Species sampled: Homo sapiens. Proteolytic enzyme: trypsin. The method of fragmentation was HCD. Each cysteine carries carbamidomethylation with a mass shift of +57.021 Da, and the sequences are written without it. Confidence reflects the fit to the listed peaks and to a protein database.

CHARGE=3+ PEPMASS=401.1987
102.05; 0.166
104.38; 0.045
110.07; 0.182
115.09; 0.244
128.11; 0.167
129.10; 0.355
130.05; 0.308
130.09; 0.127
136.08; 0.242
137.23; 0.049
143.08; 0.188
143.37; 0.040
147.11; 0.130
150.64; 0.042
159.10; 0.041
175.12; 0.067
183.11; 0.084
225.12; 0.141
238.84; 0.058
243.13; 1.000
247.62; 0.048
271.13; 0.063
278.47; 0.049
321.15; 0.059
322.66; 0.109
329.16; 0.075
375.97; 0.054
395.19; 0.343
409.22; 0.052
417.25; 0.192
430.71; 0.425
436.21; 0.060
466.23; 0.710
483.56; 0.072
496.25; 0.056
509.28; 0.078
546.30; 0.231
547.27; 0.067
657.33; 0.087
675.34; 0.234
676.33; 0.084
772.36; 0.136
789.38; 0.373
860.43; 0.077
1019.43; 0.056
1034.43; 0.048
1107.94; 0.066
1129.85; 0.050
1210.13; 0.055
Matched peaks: 147.11 y1 | 417.25 y3 | 546.30 y4 | 675.34 y5 | 789.38 y6 | 395.19 y6^2+ | 860.43 y7 | 430.71 y7^2+ | 466.23 y8^2+ | 271.13 b2 | 129.10 y1-H2O | 130.09 y1-NH3 | 657.33 y5-H2O | 329.16 y5-H2O^2+ | 772.36 y6-NH3 | 130.05 a1 | 243.13 a2 | 115.09 internal AA-CO | 143.08 internal AA | 102.05 E immonium
Proposed sequence: (ac)-DIAANEENRK
Match probability: 0.99
Mods: acetylation on the N-terminus
Chemical formula: C48H80N16O20
Theoretical neutral mass: 1200.5735 Da
Matched intensity: 71%
Backbone bonds with an ion: 7 of 9
Protein match: Adapter SH3BGRL (SH3BGRL, O75368)
Position in protein: 38-47
Protein's organism: Homo sapiens